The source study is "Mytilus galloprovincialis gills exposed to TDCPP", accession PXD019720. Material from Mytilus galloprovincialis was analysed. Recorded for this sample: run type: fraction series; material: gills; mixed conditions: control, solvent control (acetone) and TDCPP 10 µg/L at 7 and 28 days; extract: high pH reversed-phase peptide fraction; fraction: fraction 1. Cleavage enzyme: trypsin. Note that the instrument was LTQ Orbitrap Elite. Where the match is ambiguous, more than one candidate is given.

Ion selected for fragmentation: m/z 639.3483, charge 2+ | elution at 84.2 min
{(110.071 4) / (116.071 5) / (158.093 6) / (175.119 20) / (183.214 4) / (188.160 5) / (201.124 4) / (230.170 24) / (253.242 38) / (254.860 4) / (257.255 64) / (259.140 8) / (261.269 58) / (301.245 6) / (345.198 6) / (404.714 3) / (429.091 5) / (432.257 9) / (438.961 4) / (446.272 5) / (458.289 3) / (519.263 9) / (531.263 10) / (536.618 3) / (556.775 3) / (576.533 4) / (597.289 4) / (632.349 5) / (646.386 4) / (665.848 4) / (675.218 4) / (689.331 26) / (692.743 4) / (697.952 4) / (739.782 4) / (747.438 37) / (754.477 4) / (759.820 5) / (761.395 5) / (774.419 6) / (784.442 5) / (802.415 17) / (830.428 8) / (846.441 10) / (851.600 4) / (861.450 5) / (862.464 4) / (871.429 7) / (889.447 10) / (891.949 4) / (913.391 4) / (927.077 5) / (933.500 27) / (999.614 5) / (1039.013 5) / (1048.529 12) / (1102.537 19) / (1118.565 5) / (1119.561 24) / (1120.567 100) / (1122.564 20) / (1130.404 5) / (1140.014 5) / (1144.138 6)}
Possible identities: {"[+229.1629]-DADTGLSITR": "almost certain"}
Modified residues: a TMT 6/10/11-plex tag on the N-terminus; Elemental formula: C50[13C]4H93N14[15N]O20; Precursor mass error: -0.4 ppm; Share of listed intensity explained: 29%; Bond coverage: 8 of 9; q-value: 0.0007
Marked peaks: y1-17 at 158.09, y1 at 175.12, tag ion at 230.17, y2-17 at 259.14, b1 at 345.20, b3 at 531.26, y6 at 646.39, b5 at 689.33, y7 at 747.44, a6 at 774.42, b6 at 802.42, a7 at 861.45, y8 at 862.46, b7-18 at 871.43, b7 at 889.45, y9 at 933.50